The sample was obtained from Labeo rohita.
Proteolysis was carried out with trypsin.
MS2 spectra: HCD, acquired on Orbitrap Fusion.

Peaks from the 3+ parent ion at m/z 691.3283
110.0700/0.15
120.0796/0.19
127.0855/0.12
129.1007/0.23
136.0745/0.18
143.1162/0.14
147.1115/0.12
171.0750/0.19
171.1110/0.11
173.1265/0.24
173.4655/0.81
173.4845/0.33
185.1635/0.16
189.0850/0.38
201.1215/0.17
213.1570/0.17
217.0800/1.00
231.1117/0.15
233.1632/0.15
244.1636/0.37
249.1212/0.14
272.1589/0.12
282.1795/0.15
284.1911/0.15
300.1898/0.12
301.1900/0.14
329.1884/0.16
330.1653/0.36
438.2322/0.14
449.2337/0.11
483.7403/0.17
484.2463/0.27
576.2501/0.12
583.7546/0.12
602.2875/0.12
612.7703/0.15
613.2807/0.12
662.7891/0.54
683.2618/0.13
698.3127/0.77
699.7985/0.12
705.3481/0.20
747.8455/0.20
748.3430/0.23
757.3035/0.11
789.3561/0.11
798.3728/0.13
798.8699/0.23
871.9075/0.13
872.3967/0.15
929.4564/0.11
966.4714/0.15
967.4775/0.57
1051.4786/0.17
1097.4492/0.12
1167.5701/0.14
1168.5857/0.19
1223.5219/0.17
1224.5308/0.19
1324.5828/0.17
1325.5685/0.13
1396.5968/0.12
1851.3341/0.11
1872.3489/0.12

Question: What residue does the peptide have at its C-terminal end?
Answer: It is lysine (K).

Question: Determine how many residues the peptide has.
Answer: 20 residues long.

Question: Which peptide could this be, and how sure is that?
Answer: {"SELFTVATGDGGDAHQNQPK": "99%"}

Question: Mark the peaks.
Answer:
* 110.0700 = imm H
* 120.0796 = imm F
* 129.1007 = y_1-H2O
* 147.1115 = y_1
* 189.0850 = a_2
* 217.0800 = b_2
* 244.1636 = y_2
* 272.1589 = internal TVA
* 330.1653 = b_3
* 583.7546 = y_11²⁺
* 662.7891 = y_13²⁺
* 698.3127 = y_14²⁺
* 747.8455 = y_15²⁺
* 748.3430 = y_15²⁺+i
* 789.3561 = y_16-H2O²⁺
* 798.3728 = y_16²⁺
* 798.8699 = y_16²⁺+i
* 871.9075 = y_17²⁺
* 1051.4786 = y_10
* 1223.5219 = y_12
* 1224.5308 = y_12+i
* 1324.5828 = y_13

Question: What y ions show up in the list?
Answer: y1, y2, y10, y11, y12, y13, y14, y15, y16 and y17.